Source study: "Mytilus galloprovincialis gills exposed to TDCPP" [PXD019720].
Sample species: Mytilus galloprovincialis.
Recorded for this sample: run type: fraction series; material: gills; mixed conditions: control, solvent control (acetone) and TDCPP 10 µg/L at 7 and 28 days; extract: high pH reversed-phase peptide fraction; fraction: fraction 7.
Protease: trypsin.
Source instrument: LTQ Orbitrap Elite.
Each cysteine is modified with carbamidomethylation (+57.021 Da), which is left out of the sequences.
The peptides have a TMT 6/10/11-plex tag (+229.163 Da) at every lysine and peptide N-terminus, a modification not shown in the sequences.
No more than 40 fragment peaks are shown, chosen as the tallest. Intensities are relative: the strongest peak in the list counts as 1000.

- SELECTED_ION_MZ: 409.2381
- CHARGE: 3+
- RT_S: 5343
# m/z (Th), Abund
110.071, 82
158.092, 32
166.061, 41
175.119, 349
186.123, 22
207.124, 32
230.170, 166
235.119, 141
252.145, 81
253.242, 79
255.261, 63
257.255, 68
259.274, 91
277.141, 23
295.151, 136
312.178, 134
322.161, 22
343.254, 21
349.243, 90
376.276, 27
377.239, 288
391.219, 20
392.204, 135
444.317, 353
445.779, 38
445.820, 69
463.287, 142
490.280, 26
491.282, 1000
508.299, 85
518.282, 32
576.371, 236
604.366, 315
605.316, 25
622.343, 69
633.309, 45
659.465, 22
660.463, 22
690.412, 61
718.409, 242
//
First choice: FNINVPHR (confidence 99%)
Modified residues: only the fixed ones
Calculated mass: 1224.6930 Da
Error: -0.5 ppm
Matched intensity: 77%
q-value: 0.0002
Protein: protein kinase C (MGAL_10B011140, A0A8B6HM84)
Position in protein: 60-67
Residues the ladder does not order: V5-P6
Fragment annotation:
  175.119 y1+
  312.178 y2+
  508.299 y4+
  622.343 y5+
  377.239 b1+
  491.282 b2+
  604.366 b3+
  718.409 b4+
  158.092 y1-NH3+
  295.151 y2-NH3+
  391.219 y3-H2O+
  392.204 y3-NH3+
  605.316 y5-NH3+
  349.243 a1+
  463.287 a2+
  576.371 a3+
  690.412 a4+
  207.124 internal PH-CO
  235.119 internal PH
  110.071 immonium H
  230.170 intact tag